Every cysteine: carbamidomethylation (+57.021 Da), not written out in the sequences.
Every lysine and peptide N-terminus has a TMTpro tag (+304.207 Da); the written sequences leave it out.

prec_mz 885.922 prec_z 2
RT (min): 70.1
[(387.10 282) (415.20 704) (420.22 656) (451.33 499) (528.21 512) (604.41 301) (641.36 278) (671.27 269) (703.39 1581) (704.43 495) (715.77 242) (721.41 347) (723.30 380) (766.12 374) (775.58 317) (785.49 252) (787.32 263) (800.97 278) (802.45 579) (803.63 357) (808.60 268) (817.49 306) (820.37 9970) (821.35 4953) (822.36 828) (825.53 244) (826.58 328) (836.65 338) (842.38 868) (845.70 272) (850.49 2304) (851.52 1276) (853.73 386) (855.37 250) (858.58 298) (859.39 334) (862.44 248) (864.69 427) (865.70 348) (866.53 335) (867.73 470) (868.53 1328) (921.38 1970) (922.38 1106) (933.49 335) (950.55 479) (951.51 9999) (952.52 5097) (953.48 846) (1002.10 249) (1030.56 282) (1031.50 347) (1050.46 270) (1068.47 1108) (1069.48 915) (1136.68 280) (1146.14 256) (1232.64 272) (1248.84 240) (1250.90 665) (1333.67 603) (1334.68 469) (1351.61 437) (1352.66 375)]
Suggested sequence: DPSVFTPPSTCQM
Match confidence: 99%
Modified residues: only the fixed ones
Molecular formula: C70[13C]7H120N16[15N]2O25S2
Calculated mass: 1769.8289 Da
Bond coverage: 7 of 12
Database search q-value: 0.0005
From protein: Mammalian ependymin-related protein 1 (EPDR1, Q9UM22)
Position in protein: 200-212
Species: Homo sapiens
Cleavage: one end was not made by the enzyme
Stretches of unproven order: P2-S3, P8-S9, T10-M13
Ions assigned:
  723.30 y6
  820.37 y7
  921.38 y8
  1068.47 y9
  1351.61 y12
  420.22 b1
  604.41 b3
  703.39 b4
  850.49 b5
  951.51 b6
  1232.64 b9
  1050.46 y9-H2O
  933.49 b6-H2O
  1030.56 b7-H2O
  704.43 b4 isotope
  821.35 y7 isotope
  851.52 b5 isotope
  922.38 y8 isotope
  952.52 b6 isotope
  1069.48 y9 isotope
  1352.66 y12 isotope

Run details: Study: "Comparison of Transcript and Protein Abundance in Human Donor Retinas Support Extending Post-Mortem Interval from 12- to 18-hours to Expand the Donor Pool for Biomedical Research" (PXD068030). Sample from Homo sapiens. Conditions of this sample: material: retina (macular punch inferior to fovea); mixed in multiplex: post-mortem interval 12 h and 18 h, 7 donors; fraction: high pH fraction 21% acetonitrile. Protease used: trypsin. For these measurements the instrument was Orbitrap Eclipse and fragmentation was done by CID. Fragments were measured at unit resolution, so match them within 0.5 m/z.